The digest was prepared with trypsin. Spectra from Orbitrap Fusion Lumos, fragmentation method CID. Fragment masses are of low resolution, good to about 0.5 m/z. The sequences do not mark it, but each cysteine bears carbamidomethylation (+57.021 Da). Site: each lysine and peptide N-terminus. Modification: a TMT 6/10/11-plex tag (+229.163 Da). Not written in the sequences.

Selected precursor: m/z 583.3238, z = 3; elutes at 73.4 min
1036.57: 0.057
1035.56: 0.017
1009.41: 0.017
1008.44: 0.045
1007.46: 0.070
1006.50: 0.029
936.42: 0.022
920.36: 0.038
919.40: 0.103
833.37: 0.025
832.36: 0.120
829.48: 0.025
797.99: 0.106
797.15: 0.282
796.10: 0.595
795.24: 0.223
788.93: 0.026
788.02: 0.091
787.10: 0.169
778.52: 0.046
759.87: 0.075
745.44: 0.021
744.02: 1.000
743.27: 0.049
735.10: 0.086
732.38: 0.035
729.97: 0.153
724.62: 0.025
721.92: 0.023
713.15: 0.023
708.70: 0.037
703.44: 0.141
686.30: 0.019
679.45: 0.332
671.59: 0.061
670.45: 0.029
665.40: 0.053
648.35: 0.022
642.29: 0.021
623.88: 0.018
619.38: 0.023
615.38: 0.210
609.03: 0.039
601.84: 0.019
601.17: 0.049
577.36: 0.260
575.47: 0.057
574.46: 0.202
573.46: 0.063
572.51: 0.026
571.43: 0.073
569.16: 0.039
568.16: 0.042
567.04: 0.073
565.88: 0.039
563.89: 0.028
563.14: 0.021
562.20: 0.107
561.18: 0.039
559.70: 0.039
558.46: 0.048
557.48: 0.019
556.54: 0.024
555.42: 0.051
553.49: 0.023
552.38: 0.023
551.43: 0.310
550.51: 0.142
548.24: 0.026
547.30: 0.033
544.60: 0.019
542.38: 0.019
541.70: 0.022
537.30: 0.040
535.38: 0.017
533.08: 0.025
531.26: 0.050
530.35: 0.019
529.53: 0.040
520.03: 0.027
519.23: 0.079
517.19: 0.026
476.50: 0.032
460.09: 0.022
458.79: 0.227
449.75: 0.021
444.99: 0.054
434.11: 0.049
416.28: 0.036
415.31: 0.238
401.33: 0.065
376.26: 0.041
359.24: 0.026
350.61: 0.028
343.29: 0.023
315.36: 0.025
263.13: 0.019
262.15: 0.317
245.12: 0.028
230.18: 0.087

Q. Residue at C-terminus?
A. Residue: arginine (R).

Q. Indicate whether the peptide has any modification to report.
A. No, there is none to report.

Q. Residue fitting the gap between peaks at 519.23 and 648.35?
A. The observed gap, 129.12, agrees with the residue mass of glutamate (E), 129.04.

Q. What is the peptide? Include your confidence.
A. IKESPSEQESR
Confidence: 99%
Close rivals: none found

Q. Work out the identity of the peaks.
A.
b9 2+: 744.02
b8 2+: 679.45
y2: 262.15
p-H2O 3+: 577.36
b3 2+: 415.31
b4 2+: 458.79
b7 2+: 615.38
y10 2+: 703.44
y7: 832.36
y8: 919.40
b9-H2O 2+: 735.10
y4: 519.23
y8 isotope: 920.36
y2-NH3: 245.12
b3: 829.48
y7 isotope: 833.37
b1: 343.29
y5: 648.35

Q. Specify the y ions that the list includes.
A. y2, y4, y5, y7, y8 and y10.

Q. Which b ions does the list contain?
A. b1, b3, b4, b7, b8 and b9.

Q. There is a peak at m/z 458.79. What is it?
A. You are looking at b4 2+ at m/z 458.79, which corresponds to the first 4 residues (IKES), charge 2+.